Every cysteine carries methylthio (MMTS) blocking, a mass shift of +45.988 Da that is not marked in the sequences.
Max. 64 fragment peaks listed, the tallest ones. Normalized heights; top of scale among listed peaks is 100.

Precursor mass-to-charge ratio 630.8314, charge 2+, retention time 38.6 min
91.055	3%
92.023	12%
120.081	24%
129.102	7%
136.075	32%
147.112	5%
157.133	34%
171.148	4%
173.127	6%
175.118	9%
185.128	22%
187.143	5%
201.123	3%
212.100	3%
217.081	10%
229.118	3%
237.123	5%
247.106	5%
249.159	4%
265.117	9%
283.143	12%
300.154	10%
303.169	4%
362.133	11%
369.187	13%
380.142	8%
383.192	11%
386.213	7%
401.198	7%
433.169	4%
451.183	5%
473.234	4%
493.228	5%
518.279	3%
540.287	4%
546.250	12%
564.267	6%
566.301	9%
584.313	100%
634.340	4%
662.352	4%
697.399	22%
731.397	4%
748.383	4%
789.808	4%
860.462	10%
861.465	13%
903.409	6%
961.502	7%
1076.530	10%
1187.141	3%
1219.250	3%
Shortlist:
- ALDTYIPTPNR: very high
Modified residues: none | Molecular formula: C56H89N15O18 | Calculated mass: 1259.6510 Da | Precursor mass error: -2.2 ppm | Intensity explained: 71% | Cleavages seen: 7 of 10 | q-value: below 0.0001 | Measured neutral mass: 1259.648 Da | Residues the ladder does not order: A1-L2, P7-T8, P9-N10
Ion assignments: 175.12 y_1 | 386.21 y_3 | 584.31 y_5 | 697.40 y_6 | 860.46 y_7 | 961.50 y_8 | 1076.53 y_9 | 185.13 b_2 | 300.15 b_3 | 401.20 b_4 | 564.27 b_5 | 369.19 y_3-NH3 | 566.30 y_5-H2O | 383.19 b_4-H2O | 546.25 b_5-H2O | 157.13 a_2 | 201.12 int(LD-CO) | 212.10 int(PN) | 217.08 int(DT) | 229.12 int(LD) | 237.12 int(TY-CO) | 247.11 int(TY-H2O) | 265.12 int(TY) | 362.13 int(DTY-H2O) | 380.14 int(DTY) | 493.23 int(LDTY) | 136.08 imm(Y)

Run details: Digestion of the proteins employed trypsin. Recorded on Q Exactive.